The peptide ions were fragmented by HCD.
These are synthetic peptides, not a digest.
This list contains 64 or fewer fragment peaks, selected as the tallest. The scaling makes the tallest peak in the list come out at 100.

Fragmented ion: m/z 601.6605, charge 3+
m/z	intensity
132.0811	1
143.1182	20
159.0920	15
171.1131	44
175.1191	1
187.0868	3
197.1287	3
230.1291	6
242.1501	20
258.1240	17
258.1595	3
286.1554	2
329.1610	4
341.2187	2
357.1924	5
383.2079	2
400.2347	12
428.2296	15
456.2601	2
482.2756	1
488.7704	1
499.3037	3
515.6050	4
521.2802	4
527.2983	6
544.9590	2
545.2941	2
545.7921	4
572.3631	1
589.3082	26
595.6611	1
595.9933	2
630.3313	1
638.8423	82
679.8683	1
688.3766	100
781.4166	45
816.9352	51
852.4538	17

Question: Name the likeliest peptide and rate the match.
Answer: VAAWVVSNFQERQLR (0.99)

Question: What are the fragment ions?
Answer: a2 143.12 | immonium W 159.09 | b2 171.11 | y1 175.12 | int AW-CO 230.13 | b3 242.15 | int AW 258.12 | int WV-CO 258.16 | int WV 286.16 | int AAW 329.16 | int AWV 357.19 | a4 400.23 | b4 428.23 | int AWVV 456.26 | y7²⁺ 488.77 | a5 499.30 | y12³⁺ 521.28 | b5 527.30 | y13³⁺ 544.96 | y13³⁺ iso1 545.29 | y8²⁺ 545.79 | y4 572.36 | y9²⁺ 589.31 | parent-H2O³⁺ 595.66 | parent-H2O³⁺ iso1 595.99 | y10-NH3²⁺ 630.33 | y10²⁺ 638.84 | y11-NH3²⁺ 679.87 | y11²⁺ 688.38 | y12²⁺ 781.42 | y13²⁺ 816.94 | y14²⁺ 852.45